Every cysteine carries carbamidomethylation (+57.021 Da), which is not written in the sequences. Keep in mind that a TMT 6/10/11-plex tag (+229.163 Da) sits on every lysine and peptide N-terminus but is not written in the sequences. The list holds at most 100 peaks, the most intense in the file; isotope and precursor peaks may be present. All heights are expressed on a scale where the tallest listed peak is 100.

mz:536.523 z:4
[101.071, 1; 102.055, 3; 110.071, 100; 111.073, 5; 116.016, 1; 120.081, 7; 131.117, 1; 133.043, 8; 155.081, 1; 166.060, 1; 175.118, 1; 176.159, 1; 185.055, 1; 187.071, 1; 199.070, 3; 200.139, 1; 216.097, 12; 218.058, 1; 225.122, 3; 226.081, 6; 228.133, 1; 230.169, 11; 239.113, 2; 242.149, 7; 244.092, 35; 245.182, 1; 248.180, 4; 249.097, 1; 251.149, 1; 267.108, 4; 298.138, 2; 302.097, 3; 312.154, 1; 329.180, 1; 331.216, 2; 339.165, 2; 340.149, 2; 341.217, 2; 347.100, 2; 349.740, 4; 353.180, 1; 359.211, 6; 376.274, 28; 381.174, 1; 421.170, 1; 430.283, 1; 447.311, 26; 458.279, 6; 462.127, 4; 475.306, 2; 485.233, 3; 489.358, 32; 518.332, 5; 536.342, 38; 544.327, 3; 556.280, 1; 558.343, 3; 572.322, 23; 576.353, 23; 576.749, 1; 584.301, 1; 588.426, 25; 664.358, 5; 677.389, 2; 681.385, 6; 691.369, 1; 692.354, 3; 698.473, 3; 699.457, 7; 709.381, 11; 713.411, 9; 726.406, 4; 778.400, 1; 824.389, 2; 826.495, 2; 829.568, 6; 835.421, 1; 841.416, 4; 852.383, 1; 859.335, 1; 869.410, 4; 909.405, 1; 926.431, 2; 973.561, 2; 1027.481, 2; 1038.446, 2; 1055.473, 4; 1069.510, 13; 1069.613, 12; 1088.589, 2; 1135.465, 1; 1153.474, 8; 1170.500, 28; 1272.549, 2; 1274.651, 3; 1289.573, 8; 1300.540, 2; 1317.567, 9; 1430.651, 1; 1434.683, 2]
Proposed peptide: EVNHCGEDFLHEAK, probability 99%
PTMs: only the fixed ones
Formula: C87[13C]8H145N23[15N]2O29S
Bond coverage: 13 of 13
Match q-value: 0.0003
Order not fixed by the main ion series: none
Matched peaks:
  102.055 immonium E
  110.071 immonium H
  111.073 immonium H isotope
  120.081 immonium F
  133.043 immonium C(cam)
  187.071 int(GE)
  218.058 int(CG)
  230.169 cleaved tag
  239.113 int(HE-CO)
  249.097 int(HE-H2O)
  251.149 int(LH)
  267.108 int(HE)
  302.097 int(GED)
  331.216 a1
  347.100 int(CGE)
  359.211 b1
  376.274 y1
  430.283 a2
  447.311 y2
  458.279 b2
  462.127 int(CGED)
  544.327 a3
  558.343 y3-H2O
  572.322 b3
  576.353 y3
  576.749 b8-H2O++
  681.385 a4
  691.369 b4-H2O
  692.354 b4-NH3
  709.381 b4
  713.411 y4
  826.495 y5
  841.416 a5
  852.383 b5-NH3
  869.410 b5
  909.405 b6-NH3
  926.431 b6
  973.561 y6
  1027.481 a7
  1038.446 b7-NH3
  1055.473 b7
  1088.589 y7
  1153.474 b8-NH3
  1170.500 b8
  1274.651 y9
  1289.573 a9
  1300.540 b9-NH3
  1317.567 b9
  1430.651 b10
  1434.683 y10

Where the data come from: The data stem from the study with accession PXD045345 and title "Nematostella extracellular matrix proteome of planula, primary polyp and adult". The sample derives from Nematostella vectensis. Digestion protease: trypsin. Mass spectrometer: Q Exactive.